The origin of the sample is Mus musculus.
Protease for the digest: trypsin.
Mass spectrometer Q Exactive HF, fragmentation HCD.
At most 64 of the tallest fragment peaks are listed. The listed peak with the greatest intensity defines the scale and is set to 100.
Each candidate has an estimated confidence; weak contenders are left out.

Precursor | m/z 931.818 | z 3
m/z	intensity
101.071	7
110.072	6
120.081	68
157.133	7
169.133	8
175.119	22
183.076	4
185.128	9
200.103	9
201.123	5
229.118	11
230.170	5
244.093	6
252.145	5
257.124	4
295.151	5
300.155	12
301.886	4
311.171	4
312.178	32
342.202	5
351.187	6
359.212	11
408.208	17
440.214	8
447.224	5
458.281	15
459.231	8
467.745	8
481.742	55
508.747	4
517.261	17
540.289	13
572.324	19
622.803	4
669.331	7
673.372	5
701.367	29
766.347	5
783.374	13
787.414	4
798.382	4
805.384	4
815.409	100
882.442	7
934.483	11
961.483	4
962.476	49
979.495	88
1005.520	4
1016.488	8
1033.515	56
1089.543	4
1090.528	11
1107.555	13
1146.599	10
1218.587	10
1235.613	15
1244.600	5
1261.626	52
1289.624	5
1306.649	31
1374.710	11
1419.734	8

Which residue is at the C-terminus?
Arginine (R).

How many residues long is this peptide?
22 residues long.

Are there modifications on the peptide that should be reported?
Modified: yes (a TMT 6/10/11-plex tag on the N-terminus).

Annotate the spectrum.
175.119,y1+ +R
312.178,y2+ +H
540.289,y4+ +VE
669.331,y5+ +E
783.374,y6+ +N
882.442,y7+ +V
979.495,y8+ +P
1107.555,y9+ +Q
1235.613,y10+ +Q
1306.649,y11+ +A
1419.734,y12+ +I
359.212,b1+ +[+229.1629]-E
458.281,b2+ +V
572.324,b3+ +N
701.367,b4+ +E
815.409,b5+ +N
962.476,b6+ +F
1033.515,b7+ +A
1146.599,b8+ +I
1261.626,b9+ +D
1374.710,b10+ +L
295.151,y2-NH3+
766.347,y6-NH3+
961.483,y8-H2O+
481.742,y8-NH3++
1089.543,y9-H2O+
1090.528,y9-NH3+
1218.587,y10-NH3+
1289.624,y11-NH3+
798.382,b5-NH3+
1016.488,b7-NH3+
1244.600,b9-NH3+
673.372,a4+
787.414,a5+
934.483,a6+
1005.520,a7+
157.133,int(AI-CO)
185.128,int(AI)
200.103,int(AQ)
201.123,int(ID-CO)
229.118,int(ID)
244.093,int(NE)
257.124,int(QQ)
300.155,int(AID)
311.171,int(PVN)
342.202,int(IDL)
440.214,int(PVNE)
447.224,int(FAID)
101.071,imm. Q
110.072,imm. H
120.081,imm. F
230.170,whole tag

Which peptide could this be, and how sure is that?
[+229.1629]-EVNENFAIDLIAQQPVNEVEHR - 0.99

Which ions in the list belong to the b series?
b1, b2, b3, b4, b5, b6, b7, b8, b9 and b10.

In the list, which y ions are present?
y1, y2, y4, y5, y6, y7, y8, y9, y10, y11 and y12.

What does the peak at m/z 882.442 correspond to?
It is y7+ at m/z 882.442: the last 7 residues (VNEVEHR), charge 1+.

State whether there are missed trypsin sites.
Missed sites: 0.